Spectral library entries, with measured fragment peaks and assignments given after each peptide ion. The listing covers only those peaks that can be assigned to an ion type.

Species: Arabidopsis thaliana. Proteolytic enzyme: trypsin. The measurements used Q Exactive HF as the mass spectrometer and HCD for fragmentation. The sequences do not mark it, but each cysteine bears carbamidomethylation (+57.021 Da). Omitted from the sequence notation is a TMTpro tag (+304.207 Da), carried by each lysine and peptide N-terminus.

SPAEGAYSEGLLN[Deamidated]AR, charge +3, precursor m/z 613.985
102.056,202 = immonium E;
136.076,864 = immonium Y;
158.093,45 = y1-NH3;
175.120,223 = y1;
187.072,51 = internal EG;
223.108,41 = internal YS-CO;
246.157,999 = y2;
251.103,43 = internal YS;
274.104,53 = internal SEG;
305.215,115 = tag ion;
344.157,58 = y3-NH3;
361.184,186 = y3;
392.247,327 = b1;
474.268,102 = y4;
532.343,42 = a3;
560.339,254 = b3;
644.374,187 = y6;
689.380,108 = b4;
746.402,324 = b5;
773.415,73 = y7;
789.444,95 = a6;
817.439,291 = b6;
860.448,173 = y8;
1023.511,65 = y9
Chance of being right: 99%

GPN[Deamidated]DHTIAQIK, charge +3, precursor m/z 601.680
110.072,999 = immonium H;
305.214,538 = tag ion;
413.705,411 = b5++;
451.320,804 = y1;
455.223,353 = b6-H2O++;
464.229,252 = b6++;
564.405,183 = y2;
574.315,182 = b3;
689.343,564 = b4;
763.501,184 = y4
Chance of being right: 95%

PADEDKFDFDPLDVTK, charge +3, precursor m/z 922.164
305.214,726 = tag ion;
326.170,264 = internal DPL;
445.308,87 = a2;
451.319,999 = y1;
473.304,202 = b2;
552.367,885 = y2;
588.330,547 = b3;
632.854,100 = b6++;
651.435,635 = y3;
717.372,120 = b4;
763.901,385 = b8++;
766.461,350 = y4;
832.399,394 = b5;
879.545,76 = y5;
894.948,580 = b10++;
976.597,987 = y6;
1057.530,110 = b13++;
1238.692,82 = y8
Chance of being right: 99%